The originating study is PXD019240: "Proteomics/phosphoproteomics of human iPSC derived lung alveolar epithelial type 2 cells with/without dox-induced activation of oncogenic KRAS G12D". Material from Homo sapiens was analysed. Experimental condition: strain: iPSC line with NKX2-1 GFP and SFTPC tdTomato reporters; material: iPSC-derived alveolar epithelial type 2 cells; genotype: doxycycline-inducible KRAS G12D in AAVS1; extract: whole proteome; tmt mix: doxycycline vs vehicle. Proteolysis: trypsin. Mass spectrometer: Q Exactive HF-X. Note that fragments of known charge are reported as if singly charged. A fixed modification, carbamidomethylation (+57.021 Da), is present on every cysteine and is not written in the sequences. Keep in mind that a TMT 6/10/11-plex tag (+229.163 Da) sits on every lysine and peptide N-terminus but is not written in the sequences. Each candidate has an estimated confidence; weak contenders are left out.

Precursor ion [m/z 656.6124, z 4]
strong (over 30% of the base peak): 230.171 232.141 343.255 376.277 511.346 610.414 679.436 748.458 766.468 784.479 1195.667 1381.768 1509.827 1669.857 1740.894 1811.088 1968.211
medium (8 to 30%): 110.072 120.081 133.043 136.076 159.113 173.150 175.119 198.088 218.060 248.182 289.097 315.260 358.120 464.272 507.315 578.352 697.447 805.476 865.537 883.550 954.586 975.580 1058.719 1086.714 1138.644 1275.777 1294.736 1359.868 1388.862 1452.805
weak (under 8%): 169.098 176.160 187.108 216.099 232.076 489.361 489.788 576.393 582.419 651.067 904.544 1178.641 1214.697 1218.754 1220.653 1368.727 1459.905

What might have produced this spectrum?
LPAVSSVACGASVGYAVTKDGR (0.99)

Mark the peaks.
* 133.043 = immonium C(cam)
* 136.076 = immonium Y
* 159.113 = int. VS-CO
* 169.098 = int. PA
* 175.119 = y1+
* 187.108 = int. VS
* 198.088 = int. GAS-H2O
* 216.099 = int. GAS
* 218.060 = int. CG
* 230.171 = tag ion
* 232.076 = int. AC
* 232.141 = y2+
* 289.097 = int. ACG
* 315.260 = a1+
* 343.255 = b1+
* 511.346 = b3+
* 582.419 = a4+
* 610.414 = b4+
* 679.436 = b5-H2O+
* 697.447 = b5+
* 766.468 = b6-H2O+
* 784.479 = b6+
* 805.476 = y5+
* 865.537 = b7-H2O+
* 883.550 = b7+
* 904.544 = y6+
* 954.586 = b8+
* 975.580 = y7+
* 1138.644 = y8+
* 1178.641 = y9-NH3+
* 1195.667 = y9+
* 1294.736 = y10+
* 1381.768 = y11+
* 1452.805 = y12+
* 1509.827 = y13+
* 1669.857 = y14+
* 1740.894 = y15+

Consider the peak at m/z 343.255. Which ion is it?
The peak at m/z 343.255 is b1+: the first residue (L), charge 1+.

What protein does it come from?
Regulator of chromosome condensation (RCC1, P18754), residues 344 to 365.